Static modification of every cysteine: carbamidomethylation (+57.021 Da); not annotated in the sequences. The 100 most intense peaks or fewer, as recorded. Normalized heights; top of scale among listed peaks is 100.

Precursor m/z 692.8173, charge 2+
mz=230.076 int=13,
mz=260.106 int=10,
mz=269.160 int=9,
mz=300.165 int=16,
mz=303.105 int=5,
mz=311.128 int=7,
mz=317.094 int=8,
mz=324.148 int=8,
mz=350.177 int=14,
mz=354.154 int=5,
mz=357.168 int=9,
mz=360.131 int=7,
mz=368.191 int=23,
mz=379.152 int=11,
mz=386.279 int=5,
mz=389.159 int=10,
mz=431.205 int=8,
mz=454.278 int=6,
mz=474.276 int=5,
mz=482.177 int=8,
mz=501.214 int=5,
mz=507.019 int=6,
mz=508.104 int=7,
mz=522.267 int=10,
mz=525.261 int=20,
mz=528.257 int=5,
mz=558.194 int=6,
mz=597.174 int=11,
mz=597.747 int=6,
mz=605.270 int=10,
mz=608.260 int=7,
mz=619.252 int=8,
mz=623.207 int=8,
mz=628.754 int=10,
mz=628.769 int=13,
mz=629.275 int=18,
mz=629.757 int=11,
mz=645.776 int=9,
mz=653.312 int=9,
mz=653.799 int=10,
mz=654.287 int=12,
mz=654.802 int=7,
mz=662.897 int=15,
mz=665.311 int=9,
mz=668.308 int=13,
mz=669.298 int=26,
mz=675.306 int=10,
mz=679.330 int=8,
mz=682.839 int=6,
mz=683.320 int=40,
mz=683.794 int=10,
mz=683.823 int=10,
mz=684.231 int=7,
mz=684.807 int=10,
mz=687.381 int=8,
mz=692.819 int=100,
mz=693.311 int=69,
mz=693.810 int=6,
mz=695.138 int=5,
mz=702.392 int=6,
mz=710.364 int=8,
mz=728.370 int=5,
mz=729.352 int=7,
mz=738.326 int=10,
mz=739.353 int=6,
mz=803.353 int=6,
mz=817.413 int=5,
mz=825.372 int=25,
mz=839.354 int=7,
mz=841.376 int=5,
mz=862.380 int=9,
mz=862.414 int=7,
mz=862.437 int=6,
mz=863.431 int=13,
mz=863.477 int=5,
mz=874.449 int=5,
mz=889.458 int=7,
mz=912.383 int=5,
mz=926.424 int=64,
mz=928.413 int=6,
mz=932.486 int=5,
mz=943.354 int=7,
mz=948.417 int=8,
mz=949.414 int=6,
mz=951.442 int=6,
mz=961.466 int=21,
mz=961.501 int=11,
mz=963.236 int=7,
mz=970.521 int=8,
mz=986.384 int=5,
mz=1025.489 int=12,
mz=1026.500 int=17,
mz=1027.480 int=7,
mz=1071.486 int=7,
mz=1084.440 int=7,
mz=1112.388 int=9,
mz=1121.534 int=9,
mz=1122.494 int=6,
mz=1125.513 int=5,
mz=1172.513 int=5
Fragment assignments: 522.267 -> y4+, 825.372 -> y7+ +SES, 926.424 -> y8+ +T, 1025.489 -> y9+ +V, 360.131 -> b4+, 629.275 -> b7-H2O+
Candidates, best first:
  AGACVTSESTVM[+15.9949]R (strong, 90%)
PTMs: oxidation on M12; Formula: C53H93N17O22S2; Theoretical neutral mass: 1383.6123 Da; Intensity explained: 12%; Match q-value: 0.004; From protein: Protein adenylyltransferase SelO, mitochondrial (Selenoo, Q9DBC0); Neutral mass: 1383.620 Da; Residues whose order the peaks leave open: A1-C4, S7-S9, T10-R13

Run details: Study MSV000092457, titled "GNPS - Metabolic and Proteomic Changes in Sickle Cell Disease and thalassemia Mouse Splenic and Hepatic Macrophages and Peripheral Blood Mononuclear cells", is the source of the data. Species sampled: Mus musculus. Conditions of this sample: material: spleen macrophages; health: beta-thalassemia; genotype: Hbbth3/+ (heterozygous beta1/beta2 globin deletion). enzyme=trypsin. Instrument | timsTOF Pro 2.